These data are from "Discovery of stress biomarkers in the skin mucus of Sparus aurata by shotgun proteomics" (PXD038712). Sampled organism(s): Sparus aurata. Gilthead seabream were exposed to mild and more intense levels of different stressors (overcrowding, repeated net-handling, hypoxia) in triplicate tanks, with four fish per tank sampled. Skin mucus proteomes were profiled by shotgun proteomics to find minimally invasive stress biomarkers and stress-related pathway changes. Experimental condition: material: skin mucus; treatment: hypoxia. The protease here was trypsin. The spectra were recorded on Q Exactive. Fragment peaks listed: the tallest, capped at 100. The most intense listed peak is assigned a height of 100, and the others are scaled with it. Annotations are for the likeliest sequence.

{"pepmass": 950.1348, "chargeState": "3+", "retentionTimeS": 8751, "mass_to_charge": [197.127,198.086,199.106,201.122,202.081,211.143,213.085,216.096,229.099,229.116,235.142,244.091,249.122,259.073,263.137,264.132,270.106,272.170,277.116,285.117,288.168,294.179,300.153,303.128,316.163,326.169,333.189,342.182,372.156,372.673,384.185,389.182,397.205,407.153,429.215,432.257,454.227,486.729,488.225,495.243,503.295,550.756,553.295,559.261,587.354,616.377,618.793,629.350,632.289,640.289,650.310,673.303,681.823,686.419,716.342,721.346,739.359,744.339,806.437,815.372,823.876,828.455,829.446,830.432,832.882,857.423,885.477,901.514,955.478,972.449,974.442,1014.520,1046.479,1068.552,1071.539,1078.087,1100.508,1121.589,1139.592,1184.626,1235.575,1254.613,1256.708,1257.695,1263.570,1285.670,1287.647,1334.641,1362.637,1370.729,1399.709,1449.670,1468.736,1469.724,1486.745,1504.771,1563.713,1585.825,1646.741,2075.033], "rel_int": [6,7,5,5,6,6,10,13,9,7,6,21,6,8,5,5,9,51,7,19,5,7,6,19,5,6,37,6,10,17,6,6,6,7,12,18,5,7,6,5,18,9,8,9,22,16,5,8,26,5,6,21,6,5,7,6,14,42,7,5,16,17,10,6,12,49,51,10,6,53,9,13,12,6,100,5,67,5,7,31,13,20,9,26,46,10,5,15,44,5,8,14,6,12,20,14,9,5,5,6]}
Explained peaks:
333.189	y2 +WK
432.257	y3 +V
503.295	y4 +A
616.377	y5 +L
828.455	y7 +PD
885.477	y8 +G
1014.520	y9 +E
1071.539	y10 +G
1184.626	y11 +I
1285.670	y12 +T
1399.709	y13 +N
1486.745	y14 +S
1585.825	y15 +V
488.225	b4
559.261	b5 +A
673.303	b6 +N
744.339	b7 +A
372.673	b7++
857.423	b8 +I
429.215	b8++
972.449	b9 +D
486.729	b9++
1100.508	b10 +Q
550.756	b10++
1263.570	b11 +Y
632.289	b11++
1362.637	b12 +V
681.823	b12++
1449.670	b13 +S
1563.713	b14 +N
832.882	b15++ +T
316.163	y2-NH3
1468.736	y14-H2O
1469.724	y14-NH3
1646.741	b15-H2O
823.876	b15-H2O++
716.342	a7
1235.575	a11
1334.641	a12
198.086	internal NT-H2O
201.122	internal ID-CO
202.081	internal SN
213.085	internal PD
216.096	internal NT
229.116	internal ID
235.142	internal YV-CO
244.091	internal DQ
263.137	internal YV
270.106	internal GPD
285.117	internal SNT-H2O
300.153	internal AID
303.128	internal SNT
326.169	internal PDL
397.205	internal PDLA
407.153	internal DQY
Plausible peptides:
1) RAEMANAIDQYVSNTIGEGPDLAVWK, probability 99%
Mass error: -1.3 ppm
Bond coverage: 20 of 25
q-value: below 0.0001
Organism: Sparus aurata
Measured neutral mass: 2847.383 Da